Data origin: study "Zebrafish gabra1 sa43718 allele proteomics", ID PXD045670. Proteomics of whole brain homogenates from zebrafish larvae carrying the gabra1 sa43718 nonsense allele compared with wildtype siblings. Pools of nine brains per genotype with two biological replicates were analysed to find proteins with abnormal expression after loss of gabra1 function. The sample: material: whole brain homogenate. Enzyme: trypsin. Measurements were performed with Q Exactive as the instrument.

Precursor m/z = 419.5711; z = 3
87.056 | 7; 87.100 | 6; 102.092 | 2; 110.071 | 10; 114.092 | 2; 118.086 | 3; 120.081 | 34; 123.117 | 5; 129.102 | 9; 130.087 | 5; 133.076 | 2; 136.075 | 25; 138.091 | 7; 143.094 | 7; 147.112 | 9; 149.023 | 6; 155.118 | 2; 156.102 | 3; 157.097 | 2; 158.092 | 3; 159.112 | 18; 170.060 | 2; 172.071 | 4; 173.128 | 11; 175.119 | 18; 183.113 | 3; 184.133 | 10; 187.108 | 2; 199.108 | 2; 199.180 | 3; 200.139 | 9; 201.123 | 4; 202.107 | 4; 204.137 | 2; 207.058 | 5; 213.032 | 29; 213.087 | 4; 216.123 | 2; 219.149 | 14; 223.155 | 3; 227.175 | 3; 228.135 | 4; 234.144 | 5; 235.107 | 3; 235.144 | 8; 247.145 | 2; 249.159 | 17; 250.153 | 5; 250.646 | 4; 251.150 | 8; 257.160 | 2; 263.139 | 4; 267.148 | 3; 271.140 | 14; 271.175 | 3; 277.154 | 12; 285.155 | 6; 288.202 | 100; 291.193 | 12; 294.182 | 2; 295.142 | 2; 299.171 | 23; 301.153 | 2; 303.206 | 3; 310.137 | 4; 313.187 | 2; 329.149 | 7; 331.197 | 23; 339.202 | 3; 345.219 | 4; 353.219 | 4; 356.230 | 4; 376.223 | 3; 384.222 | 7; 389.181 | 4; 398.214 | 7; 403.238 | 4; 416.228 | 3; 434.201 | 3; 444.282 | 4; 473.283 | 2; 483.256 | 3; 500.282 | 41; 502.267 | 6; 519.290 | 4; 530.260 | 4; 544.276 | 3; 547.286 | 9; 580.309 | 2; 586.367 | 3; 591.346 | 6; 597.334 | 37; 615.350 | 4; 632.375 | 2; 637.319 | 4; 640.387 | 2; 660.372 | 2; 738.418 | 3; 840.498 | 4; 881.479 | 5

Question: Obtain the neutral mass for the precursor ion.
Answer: It comes to 1255.691 Da, via (m/z − 1.00728) × 3.

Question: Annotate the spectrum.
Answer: 87.06 imm(N); 129.10 VG-CO internal; 136.08 imm(Y); 157.10 VG internal; 158.09 y_1-NH3; 172.07 GN internal; 175.12 y_1; 200.14 NL-CO internal; 213.09 PD internal; 228.14 NL internal; 235.14 YV-CO internal; 249.16 a_2; 250.65 y_4 2+; 263.14 YV internal; 271.14 VGN internal; 271.18 y_2-NH3; 277.15 b_2; 285.16 GNL internal; 288.20 y_2; 299.17 y_5 2+; 310.14 PPD internal; 376.22 b_3; 384.22 VGNL internal; 434.20 YVGN internal; 483.26 y_4-NH3; 500.28 y_4; 519.29 a_5; 530.26 b_5-NH3; 547.29 b_5; 580.31 y_5-NH3; 597.33 y_5; 632.38 a_6; 660.37 b_6; 881.48 y_8

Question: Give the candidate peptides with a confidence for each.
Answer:
* IYVGNLPPDIR (0.99)

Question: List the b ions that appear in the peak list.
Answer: b2, b3, b5 and b6.